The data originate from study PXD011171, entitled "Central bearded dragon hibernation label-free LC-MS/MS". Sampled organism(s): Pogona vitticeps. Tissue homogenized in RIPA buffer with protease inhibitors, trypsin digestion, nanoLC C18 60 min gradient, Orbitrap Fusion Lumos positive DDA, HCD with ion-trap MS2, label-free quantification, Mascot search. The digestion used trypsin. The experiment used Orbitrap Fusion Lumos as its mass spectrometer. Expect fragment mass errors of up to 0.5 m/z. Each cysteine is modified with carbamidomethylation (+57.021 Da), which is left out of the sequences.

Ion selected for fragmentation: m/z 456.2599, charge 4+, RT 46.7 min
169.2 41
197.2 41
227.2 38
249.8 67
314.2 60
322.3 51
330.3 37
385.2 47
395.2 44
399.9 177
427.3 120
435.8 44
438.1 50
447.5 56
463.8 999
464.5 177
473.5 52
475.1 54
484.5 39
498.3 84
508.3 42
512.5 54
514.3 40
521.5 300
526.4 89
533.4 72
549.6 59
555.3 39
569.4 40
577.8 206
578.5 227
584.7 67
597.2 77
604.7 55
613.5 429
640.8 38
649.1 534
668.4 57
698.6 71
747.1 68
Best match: ISEPVAALDPADRARLK (secure, 99%)
PTMs: none; Error: -0.2 ppm; Share of listed intensity explained: 63%; Cleavages seen: 7 of 16; Source protein: Myomesin-1 isoform X1 (MYOM1, A0ABM5GB75); Organism: Pogona vitticeps; Precursor neutral mass: 1821.010 Da
Ion assignments:
463.8  y8++
649.1  y12++
613.5  y11++
521.5  y9++
577.8  y10++
427.3  b4+
526.4  b5+
498.3  a5+ or y14+++
597.2  b6+
698.6  y13++
747.1  y14++
508.3  b5-H2O+
330.3  b3+